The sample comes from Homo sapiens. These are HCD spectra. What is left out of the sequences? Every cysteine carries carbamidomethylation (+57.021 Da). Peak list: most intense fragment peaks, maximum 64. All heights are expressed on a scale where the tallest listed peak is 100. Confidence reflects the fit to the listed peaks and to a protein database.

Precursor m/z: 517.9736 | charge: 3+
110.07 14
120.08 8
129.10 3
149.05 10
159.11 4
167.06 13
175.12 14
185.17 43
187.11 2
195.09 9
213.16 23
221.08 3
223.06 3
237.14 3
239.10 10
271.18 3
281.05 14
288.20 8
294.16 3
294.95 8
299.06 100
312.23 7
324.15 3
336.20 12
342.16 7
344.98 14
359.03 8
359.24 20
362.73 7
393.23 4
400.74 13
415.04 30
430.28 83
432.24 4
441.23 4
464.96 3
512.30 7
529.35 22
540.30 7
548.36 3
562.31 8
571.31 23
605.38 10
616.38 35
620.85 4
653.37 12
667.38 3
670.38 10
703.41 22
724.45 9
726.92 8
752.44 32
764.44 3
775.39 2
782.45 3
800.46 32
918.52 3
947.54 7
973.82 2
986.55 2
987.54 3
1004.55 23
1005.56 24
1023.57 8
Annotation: y1 +R 175.12; y2 +L 288.20; y3 +A 359.24; y4 +A 430.28; y5 +V 529.35; y6 +S 616.38; y7 +S 703.41; y8 +P 800.46; y8 2+ 400.74; y9 +F 947.54; y10 +G 1004.55; y11 2+ +H 571.31; y12 2+ +V 620.85; y13 2+ +V 670.38; y14 2+ +L 726.92; b2 +VL 213.16; b3 +V 312.23; b5 +VH 548.36; b6 +G 605.38; b7 +F 752.44; b10 +PSS 1023.57; y2-NH3 271.18; y8-H2O 782.45; y10-H2O 986.55; y11-H2O 2+ 562.31; b9-H2O 918.52; b10-H2O 1005.56; a2 185.17; a7 724.45; prec-NH3 3+ 512.30; internal SV-CO 159.11; internal SV 187.11; internal HG 195.09; internal VH 237.14; internal VHG 294.16; internal VVH 336.20; internal HGF 342.16; internal VVHG 393.23; internal VHGF 441.23; Imm-H 110.07; Imm-F 120.08
What it could be:
1) VLVVHGFPSSVAALR (99%)
Calculated mass: 1550.8933 Da; Mass error: +3.7 ppm; Share of listed intensity explained: 69%; Bonds covered: 14 of 14; Protein match: Structure-specific endonuclease subunit SLX1 (SLX1A, Q9BQ83); Residues: 66-80; Precursor neutral mass: 1550.899 Da